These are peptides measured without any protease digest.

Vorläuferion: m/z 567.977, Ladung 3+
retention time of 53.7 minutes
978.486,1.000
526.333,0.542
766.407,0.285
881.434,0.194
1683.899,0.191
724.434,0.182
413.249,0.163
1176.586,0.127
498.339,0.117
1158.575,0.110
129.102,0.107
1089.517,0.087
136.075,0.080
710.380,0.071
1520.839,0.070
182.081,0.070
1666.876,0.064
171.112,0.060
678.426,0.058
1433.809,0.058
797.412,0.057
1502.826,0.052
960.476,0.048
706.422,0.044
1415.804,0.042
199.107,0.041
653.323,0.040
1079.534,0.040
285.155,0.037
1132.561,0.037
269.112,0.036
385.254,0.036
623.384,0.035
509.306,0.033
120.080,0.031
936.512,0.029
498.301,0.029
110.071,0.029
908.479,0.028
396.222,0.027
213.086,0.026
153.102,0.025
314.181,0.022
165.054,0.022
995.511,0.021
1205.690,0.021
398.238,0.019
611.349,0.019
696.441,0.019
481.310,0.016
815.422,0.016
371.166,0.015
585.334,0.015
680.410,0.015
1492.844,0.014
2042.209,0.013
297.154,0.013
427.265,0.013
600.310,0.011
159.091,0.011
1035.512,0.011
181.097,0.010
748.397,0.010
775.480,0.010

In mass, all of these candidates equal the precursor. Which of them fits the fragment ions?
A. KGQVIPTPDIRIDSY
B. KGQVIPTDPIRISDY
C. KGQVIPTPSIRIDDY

Candidate A: KGQVIPTPDIRIDSY. b and y ions with a match: 17 for A, 14 for B and 11 for C.

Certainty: very strong
Peaks accounted for:
136.075 → Imm-Y
171.112 → int(PT-CO)
181.097 → int(PT-H2O)
182.081 → y1
199.107 → int(PT)
213.086 → int(PD)
269.112 → y2
285.155 → int(GQV)
297.154 → b3-NH3
314.181 → b3
385.254 → a4
396.222 → b4-NH3
398.238 → int(GQVI)
413.249 → b4
498.301 → int(DIRI)
498.339 → a5
509.306 → b5-NH3
526.333 → b5
623.384 → b6
653.323 → y5
696.441 → a7
706.422 → b7-H2O
710.380 → int(PDIRID)
724.434 → b7
748.397 → y6-H2O
766.407 → y6
881.434 → y7
936.512 → b9
960.476 → y8-H2O
978.486 → y8
1079.534 → y9
1158.575 → y10-H2O
1176.586 → y10
1205.690 → b11
1415.804 → b13-H2O
1433.809 → b13
1492.844 → a14
1502.826 → b14-H2O
1520.839 → b14